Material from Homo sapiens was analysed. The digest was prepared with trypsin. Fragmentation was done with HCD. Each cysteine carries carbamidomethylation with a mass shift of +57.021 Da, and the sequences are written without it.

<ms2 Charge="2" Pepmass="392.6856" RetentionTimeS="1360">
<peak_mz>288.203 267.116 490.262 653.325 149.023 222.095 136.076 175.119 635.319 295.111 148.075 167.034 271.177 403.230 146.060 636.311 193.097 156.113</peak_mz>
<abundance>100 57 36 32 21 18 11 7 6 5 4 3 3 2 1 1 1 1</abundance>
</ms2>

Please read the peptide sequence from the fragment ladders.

The 2+ precursor ion, m/z 392.6856, has neutral mass 783.357 Da.

Series: y; read from: C-terminus; start: water plus a proton (19.018):
y1 175.119: +156.101 = R
y2 288.203: +113.084 = L/I
y3 403.230: +115.027 = D
y4 490.262: +87.032 = S
y5 653.325: +163.063 = Y
Subtracting the last y ion from MH+: 131.04 = M

MYSDLR matches; calculated mass 783.359 Da. Note that the steps do not separate L from I.

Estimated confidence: confident
Labelled peaks:
* 136.076 = imm. Y
* 175.119 = y1
* 267.116 = a2
* 271.177 = y2-NH3
* 288.203 = y2
* 295.111 = b2
* 403.230 = y3
* 490.262 = y4
* 635.319 = y5-H2O
* 653.325 = y5